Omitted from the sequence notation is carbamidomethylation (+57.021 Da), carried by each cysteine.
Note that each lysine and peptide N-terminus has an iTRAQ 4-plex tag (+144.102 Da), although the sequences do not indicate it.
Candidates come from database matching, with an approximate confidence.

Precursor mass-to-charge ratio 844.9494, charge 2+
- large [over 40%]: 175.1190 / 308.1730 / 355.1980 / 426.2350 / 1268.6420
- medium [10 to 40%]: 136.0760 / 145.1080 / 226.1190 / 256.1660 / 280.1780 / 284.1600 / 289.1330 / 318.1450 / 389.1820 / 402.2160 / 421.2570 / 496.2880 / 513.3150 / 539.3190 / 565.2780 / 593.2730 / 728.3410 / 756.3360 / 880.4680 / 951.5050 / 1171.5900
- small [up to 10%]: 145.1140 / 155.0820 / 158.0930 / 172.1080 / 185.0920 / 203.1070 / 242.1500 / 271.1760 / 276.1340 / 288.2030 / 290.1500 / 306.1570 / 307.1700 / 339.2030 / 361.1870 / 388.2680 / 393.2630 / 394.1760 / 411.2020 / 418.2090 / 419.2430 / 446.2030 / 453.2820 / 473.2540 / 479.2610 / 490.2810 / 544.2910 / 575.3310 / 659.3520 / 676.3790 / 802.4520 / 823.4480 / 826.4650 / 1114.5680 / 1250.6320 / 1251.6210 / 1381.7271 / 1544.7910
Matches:
* YIPGYAGFYPQLR (prob. 99%)
Modified residues: only the fixed ones
Elemental formula: C80[13C]3H117N18[15N]O19
Monoisotopic mass: 1687.8844 Da
Mass error: -0.1 ppm
Protein: Ciliary microtubule inner protein 2A (Cimip2a, Q9D4K5)
Location: 16-28
Organism: Mus musculus
Specificity: one end was not made by the enzyme
Stretches of unproven order: P10-Q11
Fragment assignments:
imm. Y	136.0760
tag ion	145.1080
int. PG	155.0820
y(1)-NH3	158.0930
y(1)	175.1190
int. PQ	226.1190
int. QL	242.1500
y(2)-NH3	271.1760
int. AGF	276.1340
a(1)	280.1780
y(2)	288.2030
b(1)	308.1730
int. PGY	318.1450
int. PQL	339.2030
int. YPQ	389.1820
a(2)	393.2630
b(2)	421.2570
int. PGYAG	446.2030
y(4)-NH3	496.2880
y(4)	513.3150
b(4)	575.3310
int. PGYAGF	593.2730
y(5)-NH3	659.3520
y(5)	676.3790
y(6)	823.4480
y(7)	880.4680
y(8)	951.5050
y(9)	1114.5680
y(10)	1171.5900
y(11)-NH3	1251.6210
y(11)	1268.6420
y(12)	1381.7271

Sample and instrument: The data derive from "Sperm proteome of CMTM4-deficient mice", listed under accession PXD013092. In terms of species, the sample is from Mus musculus. Experimental condition: material: sperm; itraq mix: Cmtm4 knockout and wild type. Proteins were proteolysed with trypsin. These spectra were measured on Q Exactive.